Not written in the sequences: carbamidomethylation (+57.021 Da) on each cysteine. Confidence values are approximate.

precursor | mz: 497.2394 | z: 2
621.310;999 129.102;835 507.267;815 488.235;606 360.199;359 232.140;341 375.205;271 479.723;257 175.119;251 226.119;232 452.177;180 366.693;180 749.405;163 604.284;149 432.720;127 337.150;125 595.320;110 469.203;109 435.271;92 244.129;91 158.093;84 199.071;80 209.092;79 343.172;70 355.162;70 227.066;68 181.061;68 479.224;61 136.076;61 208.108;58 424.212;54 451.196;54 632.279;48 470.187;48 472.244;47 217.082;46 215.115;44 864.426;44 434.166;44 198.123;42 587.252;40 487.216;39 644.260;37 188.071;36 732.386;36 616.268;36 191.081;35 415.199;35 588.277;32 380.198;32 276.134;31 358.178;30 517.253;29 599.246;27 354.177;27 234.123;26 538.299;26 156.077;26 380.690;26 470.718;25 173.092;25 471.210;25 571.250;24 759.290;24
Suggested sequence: EDKNFQGR - high
Modified residues: none | Intensity explained: 62% | Backbone bonds with an ion: 7 of 7 | From protein: Gamma-crystallin S (CRYGS, P22914) | Protein positions: 12-19 | Organism: Homo sapiens | Termini: one end was not made by the enzyme | Stretches of unproven order: none
Peak labels: 158.093 = y1-17, 175.119 = y1, 215.115 = y2-17, 217.082 = a2, 227.066 = b2-18, 232.140 = y2, 244.129 = internal DK, 276.134 = internal FQ, 343.172 = y3-17, 355.162 = b3-18, 360.199 = y3, 366.693 = y6-17^2+, 375.205 = y6^2+, 432.720 = y7^2+, 469.203 = b4-18, 470.187 = b4-17, 487.216 = b4, 488.235 = parent-18^2+, 507.267 = y4, 604.284 = y5-17, 616.268 = b5-18, 621.310 = y5, 749.405 = y6, 864.426 = y7

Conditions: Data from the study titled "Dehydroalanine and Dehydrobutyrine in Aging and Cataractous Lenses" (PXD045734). Origin (species): Homo sapiens. Sample details: material: lens fiber cells; extract: urea-insoluble fraction; lens region: outer nucleus. Proteolysis: trypsin. Spectra were acquired by HCD fragmentation; the instrument was Q Exactive.